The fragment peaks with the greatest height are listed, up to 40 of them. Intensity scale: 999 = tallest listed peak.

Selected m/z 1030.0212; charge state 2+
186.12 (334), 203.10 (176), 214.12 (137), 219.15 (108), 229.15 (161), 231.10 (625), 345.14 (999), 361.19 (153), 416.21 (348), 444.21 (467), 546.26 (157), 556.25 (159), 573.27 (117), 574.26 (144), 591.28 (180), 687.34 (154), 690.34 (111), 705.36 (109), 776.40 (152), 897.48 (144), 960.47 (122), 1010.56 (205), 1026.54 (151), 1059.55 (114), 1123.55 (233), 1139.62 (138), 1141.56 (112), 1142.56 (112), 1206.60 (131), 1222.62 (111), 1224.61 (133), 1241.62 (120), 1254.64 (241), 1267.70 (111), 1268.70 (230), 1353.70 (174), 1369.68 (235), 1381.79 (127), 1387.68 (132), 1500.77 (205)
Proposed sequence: TENVFVDEPLIHATTYIP [90%]
Precursor error: -1.5 ppm
Intensity explained: 51%
Bond coverage: 6 of 17
Protein: Kinectin (KTN1, Q86UP2)
Order taken from the database: T1-E2, D7-Y16, I17-P18
Marked peaks:
229.15  y(2) +IP
231.10  b(2) +TE
345.14  b(3) +N
444.21  b(4) +V
591.28  b(5) +F
690.34  b(6) +V
897.48  y(8)-H2O
1010.56  y(9)-H2O
573.27  b(5)-H2O
203.10  a(2)
416.21  a(4)
186.12  int. NV-CO
214.12  int. NV
361.19  int. NVF

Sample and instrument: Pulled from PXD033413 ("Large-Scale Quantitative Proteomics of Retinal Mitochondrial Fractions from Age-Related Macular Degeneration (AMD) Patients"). Sample organism: Homo sapiens. Experimental condition: material: retinal pigment epithelium, organelle-enriched fraction; clinical group: early AMD (Minnesota Grading System stage 2). The sample was digested using trypsin. Mass spectrometer: Orbitrap Fusion Lumos.